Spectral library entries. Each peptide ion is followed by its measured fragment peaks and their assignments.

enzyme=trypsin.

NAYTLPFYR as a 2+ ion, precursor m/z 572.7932
103.123	8	?
120.080	15	imm F
129.100	33	?
136.075	78	imm Y
143.118	4	?
147.105	6	?
158.092	58	a2
169.134	7	?
171.113	7	?
174.156	21	?
175.119	15	y1
186.090	35	b2
187.148	17	?
193.098	6	?
197.129	3	?
199.142	8	?
203.100	3	?
207.112	6	int. AY-CO
219.135	10	?
225.134	7	?
235.108	3	int. AY
247.108	4	int. YT-H2O
260.197	4	?
265.118	10	int. YT
269.126	5	?
281.130	16	?
290.113	6	?
291.656	3	y4^2
318.144	3	?
321.156	4	a3
331.195	14	?
349.151	21	b3
360.212	4	?
415.164	4	?
432.184	8	b4-H2O
445.223	4	?
456.224	4	?
473.219	4	?
501.282	53	?
565.277	15	y4-NH3
582.304	96	y4
695.387	37	y5
718.351	4	?
796.435	97	y6
810.402	6	?
899.469	5	?
909.475	4	?
941.489	7	y7-H2O
941.563	5	?
959.499	100	y7
1030.528	6	y8
1038.548	59	?
1040.519	20	?
1045.551	6	?
1073.574	11	?
1153.579	20	?
1237.608	4	?
1254.625	32	?
1302.640	6	?
1314.647	5	?
1365.657	10	?
1383.661	17	?
1546.734	10	?
1603.750	30	?
Assignment confidence: confident

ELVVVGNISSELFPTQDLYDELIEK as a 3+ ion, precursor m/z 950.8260
102.054	6	a1
120.080	52	imm F
129.098	10	?
136.076	28	imm Y
147.108	12	?
159.095	6	?
171.119	10	?
199.122	15	?
201.135	6	?
215.136	16	a2
228.139	6	?
230.094	7	?
243.135	24	b2
258.142	6	y2-H2O
276.156	8	y2
327.168	5	int. PTQ
342.202	22	b3
389.243	6	y3
423.256	7	b4-H2O
441.254	19	?
442.181	11	?
540.346	5	b5
609.286	5	?
622.293	5	?
631.371	9	y5
647.377	7	?
681.268	23	?
701.344	6	?
708.369	5	?
711.406	5	b7
718.335	6	?
746.394	12	y6
809.402	11	?
820.429	5	?
824.487	13	b8
831.401	5	?
833.360	7	?
848.434	6	?
862.419	5	?
880.442	13	?
885.461	5	?
909.460	20	y7
932.476	6	?
962.405	7	?
1022.541	13	y8
1027.513	28	?
1075.497	8	?
1109.583	9	b11-H2O
1126.581	11	?
1132.627	9	?
1137.568	22	y9
1169.569	5	?
1188.602	5	?
1213.632	13	?
1231.466	8	?
1248.611	6	y10-NH3
1265.633	12	y10
1324.655	5	?
1366.671	15	y11
1376.654	6	?
1445.706	11	y12-H2O
1463.726	100	y12
1610.809	7	y13
1610.857	14	?
Assignment confidence: confident